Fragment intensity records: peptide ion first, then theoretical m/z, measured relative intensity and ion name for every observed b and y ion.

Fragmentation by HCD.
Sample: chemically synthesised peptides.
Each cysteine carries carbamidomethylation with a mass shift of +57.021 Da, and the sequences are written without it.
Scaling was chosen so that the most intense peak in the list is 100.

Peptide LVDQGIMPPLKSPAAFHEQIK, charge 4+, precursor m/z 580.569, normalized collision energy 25
147.113	4	y1
213.160	40	b2
260.197	1	y2
327.682	2	y5++
328.187	9	b3
388.255	2	y3
401.216	2	y6++
436.735	2	y7++
456.245	5	b4
489.277	1	y13+++
513.267	4	b5
517.298	1	y4
520.780	4	y9++
521.628	20	y14+++
564.296	5	y10++
565.308	13	y15+++
603.003	4	y16+++
622.010	34	y17+++
626.351	4	b6
628.343	3	y11++
654.357	3	y5
664.696	14	y18+++
687.359	2	b19+++
703.038	100	y19+++
724.403	1	b14++
733.412	9	y13++
736.061	11	y20+++
757.391	3	b7
781.938	43	y14++
801.425	3	y6
847.458	23	y15++
872.462	1	y7
904.000	2	y16++
932.511	14	y17++
1040.552	2	y9

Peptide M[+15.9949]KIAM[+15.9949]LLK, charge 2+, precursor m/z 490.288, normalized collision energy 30
147.113	58	y1
260.197	22	y2
276.138	37	b2
304.151	9	b5++
360.693	8	b6++
373.281	10	y3
389.222	29	b3
416.770	10	y7++
460.259	5	b4
520.316	8	y4
591.353	65	y5
607.294	15	b5
704.438	100	y6
720.378	33	b6
832.532	14	y7
833.462	11	b7

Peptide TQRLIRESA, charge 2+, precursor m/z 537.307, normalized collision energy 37
177.087	43	y2
230.114	41	b2
384.746	51	b6++
386.215	34	b3
422.754	15	y7++
449.267	35	b7++
462.231	40	y4
486.783	23	y8++
492.783	30	b8++
499.299	24	b4
575.315	52	y5
612.383	53	b5
688.399	100	y6

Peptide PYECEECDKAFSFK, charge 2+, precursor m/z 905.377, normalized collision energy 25
147.113	22	y1
261.123	31	b2
294.181	29	y2
381.213	53	y3
390.166	48	b3
528.282	22	y4
550.197	13	b4
599.319	26	y5
679.239	26	b5
710.797	35	y11++
715.274	7	b11++
727.414	40	y6
775.319	100	y12++
808.282	23	b6
832.324	8	b13++
842.441	11	y7
856.850	72	y13++
968.312	7	b7
1002.471	38	y8
1083.339	47	b8
1131.514	38	y9
1211.434	14	b9
1260.557	30	y10
1282.471	25	b10
1420.587	45	y11
1429.540	43	b11
1516.572	12	b12
1549.630	38	y12

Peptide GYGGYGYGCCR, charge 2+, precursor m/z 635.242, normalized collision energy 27
175.119	3	y1
221.092	16	b2
278.114	13	b3
335.135	17	b4
358.136	2	y5++
386.647	2	y6++
468.179	10	y7++
495.180	5	y3
496.689	3	y8++
498.198	8	b5
525.200	7	y9++
552.202	47	y4
555.220	3	b6
606.732	4	y10++
715.265	26	y5
718.283	1	b7
772.286	100	y6
935.335	24	b9
935.350	24	y7
992.371	20	y8
1049.393	57	y9